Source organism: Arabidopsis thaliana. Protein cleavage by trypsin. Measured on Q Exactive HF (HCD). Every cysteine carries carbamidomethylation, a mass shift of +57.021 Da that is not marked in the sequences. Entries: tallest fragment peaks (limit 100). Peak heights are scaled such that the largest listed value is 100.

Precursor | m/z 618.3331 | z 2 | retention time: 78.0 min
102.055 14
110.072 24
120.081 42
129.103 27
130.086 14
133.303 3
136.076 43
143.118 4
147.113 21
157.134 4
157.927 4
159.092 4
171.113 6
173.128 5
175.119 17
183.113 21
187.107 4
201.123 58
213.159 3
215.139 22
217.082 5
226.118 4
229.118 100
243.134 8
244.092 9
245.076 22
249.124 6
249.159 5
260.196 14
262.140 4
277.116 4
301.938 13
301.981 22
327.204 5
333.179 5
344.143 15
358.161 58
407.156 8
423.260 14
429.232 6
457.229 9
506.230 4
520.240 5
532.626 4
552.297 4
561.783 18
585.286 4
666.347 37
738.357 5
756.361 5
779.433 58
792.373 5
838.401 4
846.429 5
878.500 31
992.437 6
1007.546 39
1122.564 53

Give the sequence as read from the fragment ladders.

Precursor m/z = 618.3331, charge = 2+, neutral mass = 1234.652 Da.

From the C-terminus, the y series, with water plus one proton (19.018) as its origin:
y1 147.113: +128.095 = K
y2 260.196: +113.083 = L/I
y3 423.260: +163.064 = Y
y4 552.297: +129.037 = E
y5 666.347: +114.050 = N
y6 779.433: +113.086 = L/I
y7 878.500: +99.067 = V
y8 1007.546: +129.046 = E
y9 1122.564: +115.018 = D
Step from the final y ion to the whole peptide (MH+): 113.09 = L/I

The b ladder begins at 1.007 (a proton) and is read from the N-terminus:
b2 229.118: +228.111 = a gap that may be D + L/I, or E + V, or M + P (this step gives no order)
b3 358.161: +129.043 = E
b4 457.229: +99.068 = V

The matched peptide reads IDEVINEYLK and has a calculated mass of 1234.645 Da. These steps cannot tell L from I.

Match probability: 90%
Explained peaks: 102.06: immonium E | 129.10: y1-H2O | 130.09: y1-NH3 | 136.08: immonium Y | 147.11: y1 | 201.12: a2 | 213.16: int(VI) | 217.08: int(DE-CO) | 229.12: b2 | 244.09: int(NE) | 245.08: int(DE) | 260.20: y2 | 327.20: int(VIN) | 344.14: int(DEV) | 358.16: b3 | 407.16: int(NEY) | 423.26: y3 | 429.23: a4 | 457.23: b4 | 520.24: int(INEY) | 552.30: y4 | 561.78: y9²⁺ | 666.35: y5 | 779.43: y6 | 878.50: y7 | 1007.55: y8 | 1122.56: y9